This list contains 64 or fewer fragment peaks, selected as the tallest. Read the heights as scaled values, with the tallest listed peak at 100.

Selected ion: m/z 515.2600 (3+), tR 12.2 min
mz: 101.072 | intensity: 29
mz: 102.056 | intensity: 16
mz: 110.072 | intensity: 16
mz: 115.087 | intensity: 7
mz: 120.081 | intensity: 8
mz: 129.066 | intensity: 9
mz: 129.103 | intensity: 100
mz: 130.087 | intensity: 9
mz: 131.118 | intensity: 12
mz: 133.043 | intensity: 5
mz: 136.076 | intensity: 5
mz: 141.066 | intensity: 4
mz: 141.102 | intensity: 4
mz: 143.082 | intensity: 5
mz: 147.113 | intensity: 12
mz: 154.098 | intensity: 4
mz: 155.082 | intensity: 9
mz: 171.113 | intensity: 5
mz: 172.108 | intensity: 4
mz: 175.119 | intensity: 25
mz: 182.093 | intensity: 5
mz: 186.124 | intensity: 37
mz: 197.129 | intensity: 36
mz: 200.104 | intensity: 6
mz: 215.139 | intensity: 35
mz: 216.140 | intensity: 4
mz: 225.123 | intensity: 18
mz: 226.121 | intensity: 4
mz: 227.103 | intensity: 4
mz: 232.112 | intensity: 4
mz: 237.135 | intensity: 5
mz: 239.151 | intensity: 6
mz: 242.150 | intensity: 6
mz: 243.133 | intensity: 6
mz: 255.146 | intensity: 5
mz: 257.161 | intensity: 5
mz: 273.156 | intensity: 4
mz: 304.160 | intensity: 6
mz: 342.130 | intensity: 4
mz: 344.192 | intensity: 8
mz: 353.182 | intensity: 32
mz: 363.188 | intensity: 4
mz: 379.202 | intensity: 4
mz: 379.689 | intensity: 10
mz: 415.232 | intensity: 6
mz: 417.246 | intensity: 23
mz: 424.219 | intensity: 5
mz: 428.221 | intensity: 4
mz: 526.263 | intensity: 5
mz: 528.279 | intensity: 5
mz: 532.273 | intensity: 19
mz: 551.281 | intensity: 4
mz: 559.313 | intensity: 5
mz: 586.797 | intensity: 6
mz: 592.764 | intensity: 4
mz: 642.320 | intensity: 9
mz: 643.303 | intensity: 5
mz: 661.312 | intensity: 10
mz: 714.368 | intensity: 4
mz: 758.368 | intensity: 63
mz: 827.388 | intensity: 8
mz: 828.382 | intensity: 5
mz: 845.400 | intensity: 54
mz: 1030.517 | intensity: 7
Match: ELQAAGKSPEDLER picked at isotope +1
Match confidence: 90%
Molecular formula: C64H107N19O25; Calculated mass: 1541.7686 Da; Matched intensity: 63%; Bonds covered: 11 of 13; From protein: Glucose-6-phosphate isomerase (GPI, P06744); Location: 448-461; Taxon: Homo sapiens
Annotated peaks:
m/z 101.072: immonium Q
m/z 102.056: a_1
m/z 115.087: internal AA-CO
m/z 129.066: internal AG
m/z 143.082: internal AA
m/z 172.108: internal QA-CO
m/z 175.119: y_1
m/z 186.124: internal GK
m/z 200.104: internal QA
m/z 215.139: a_2
m/z 216.140: a_2 isotope
m/z 225.123: b_2-H2O
m/z 227.103: internal PE
m/z 242.150: internal LQ
m/z 243.133: b_2
m/z 255.146: internal GKS-H2O
m/z 257.161: internal AGK
m/z 273.156: internal GKS
m/z 304.160: y_2
m/z 342.130: internal PED
m/z 344.192: internal AGKS
m/z 353.182: b_3-H2O
m/z 379.689: y_6++
m/z 417.246: y_3
m/z 424.219: b_4-H2O
m/z 532.273: y_4
m/z 551.281: y_10++
m/z 586.797: y_11++
m/z 642.320: y_12-NH3++
m/z 643.303: y_5-H2O
m/z 661.312: y_5
m/z 758.368: y_6
m/z 827.388: y_7-H2O
m/z 828.382: y_7-NH3
m/z 845.400: y_7
m/z 1030.517: y_9

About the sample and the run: Biological source: Homo sapiens. The study builds an MRM assay for cytokines and chemokines secreted by primary human umbilical vein endothelial cells. This dataset holds the shotgun secretome profiles of untreated cells: three biological replicates, each measured twice. Recorded for this sample: strain: HUVEC (primary human umbilical vein endothelial cells); treatment: untreated; method: shotgun LC-MS/MS, Q Exactive. Cleaved with trypsin. MS/MS fragmentation: HCD.